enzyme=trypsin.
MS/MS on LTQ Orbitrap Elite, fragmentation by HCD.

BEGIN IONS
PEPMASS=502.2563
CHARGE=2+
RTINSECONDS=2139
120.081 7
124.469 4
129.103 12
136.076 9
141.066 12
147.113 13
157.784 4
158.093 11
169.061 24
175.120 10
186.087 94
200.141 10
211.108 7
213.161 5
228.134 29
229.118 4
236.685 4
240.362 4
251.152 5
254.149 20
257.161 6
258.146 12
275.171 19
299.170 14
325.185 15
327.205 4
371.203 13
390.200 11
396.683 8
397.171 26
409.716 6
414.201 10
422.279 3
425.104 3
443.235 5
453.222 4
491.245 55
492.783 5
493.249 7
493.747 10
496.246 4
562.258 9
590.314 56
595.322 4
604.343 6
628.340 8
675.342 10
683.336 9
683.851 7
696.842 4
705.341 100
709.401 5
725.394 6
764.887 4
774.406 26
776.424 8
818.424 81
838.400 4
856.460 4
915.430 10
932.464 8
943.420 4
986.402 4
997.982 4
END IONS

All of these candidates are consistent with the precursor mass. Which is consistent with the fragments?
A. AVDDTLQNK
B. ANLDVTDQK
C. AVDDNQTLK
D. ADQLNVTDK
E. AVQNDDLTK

Answer: B

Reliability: very strong
Fragment assignments: 147.11 (y1), 275.17 (y2), 390.20 (y3), 491.25 (y4), 590.31 (y5), 705.34 (y6), 818.42 (y7), 409.72 (y7^2+), 932.46 (y8), 186.09 (b2), 299.17 (b3), 414.20 (b4), 129.10 (y1-18), 257.16 (y2-18), 258.15 (y2-17), 169.06 (b2-17), 397.17 (b4-17), 158.09 (a2), 493.25 (precursor-18^2+), 493.75 (precursor-17^2+), 200.14 (internal NL-28), 228.13 (internal NL), 229.12 (internal LD)